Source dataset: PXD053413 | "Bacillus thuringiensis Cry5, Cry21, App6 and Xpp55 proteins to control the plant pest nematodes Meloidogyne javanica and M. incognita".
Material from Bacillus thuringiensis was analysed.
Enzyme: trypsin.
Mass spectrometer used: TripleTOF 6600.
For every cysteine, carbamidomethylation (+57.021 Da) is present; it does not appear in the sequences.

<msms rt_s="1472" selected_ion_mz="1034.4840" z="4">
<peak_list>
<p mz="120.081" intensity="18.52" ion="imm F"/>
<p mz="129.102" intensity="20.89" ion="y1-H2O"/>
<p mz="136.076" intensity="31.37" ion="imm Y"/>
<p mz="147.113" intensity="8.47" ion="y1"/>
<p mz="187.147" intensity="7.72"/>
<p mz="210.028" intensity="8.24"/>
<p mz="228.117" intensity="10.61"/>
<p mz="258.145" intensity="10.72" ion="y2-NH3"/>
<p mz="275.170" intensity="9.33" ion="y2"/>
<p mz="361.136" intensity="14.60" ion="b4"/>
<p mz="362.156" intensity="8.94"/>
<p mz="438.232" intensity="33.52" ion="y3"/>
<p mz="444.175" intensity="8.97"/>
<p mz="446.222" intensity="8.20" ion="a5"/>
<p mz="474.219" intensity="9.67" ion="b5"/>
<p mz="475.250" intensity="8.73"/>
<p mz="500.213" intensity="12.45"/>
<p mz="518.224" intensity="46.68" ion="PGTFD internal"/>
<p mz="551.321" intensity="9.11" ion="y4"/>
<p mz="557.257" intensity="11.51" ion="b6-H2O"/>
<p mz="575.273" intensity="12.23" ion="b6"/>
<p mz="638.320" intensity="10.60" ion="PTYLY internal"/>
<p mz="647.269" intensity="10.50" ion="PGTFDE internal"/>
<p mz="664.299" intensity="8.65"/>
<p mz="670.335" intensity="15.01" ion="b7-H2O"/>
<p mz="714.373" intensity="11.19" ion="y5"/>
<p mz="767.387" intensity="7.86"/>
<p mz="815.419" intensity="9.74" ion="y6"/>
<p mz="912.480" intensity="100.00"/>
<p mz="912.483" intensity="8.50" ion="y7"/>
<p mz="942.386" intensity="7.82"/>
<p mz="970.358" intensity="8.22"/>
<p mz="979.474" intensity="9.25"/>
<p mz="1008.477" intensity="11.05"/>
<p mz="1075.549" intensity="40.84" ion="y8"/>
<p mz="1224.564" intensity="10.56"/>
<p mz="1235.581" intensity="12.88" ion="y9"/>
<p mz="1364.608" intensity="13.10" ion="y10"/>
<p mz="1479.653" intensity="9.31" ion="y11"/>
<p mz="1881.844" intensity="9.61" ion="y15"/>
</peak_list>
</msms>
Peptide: GSTDITIQGGDDVFKENYVTLPGTFDECYPTYLYQK - very likely
Modifications: only the fixed ones | Theoretical neutral mass: 4133.9092 Da | Cleavages seen: 15 of 35 | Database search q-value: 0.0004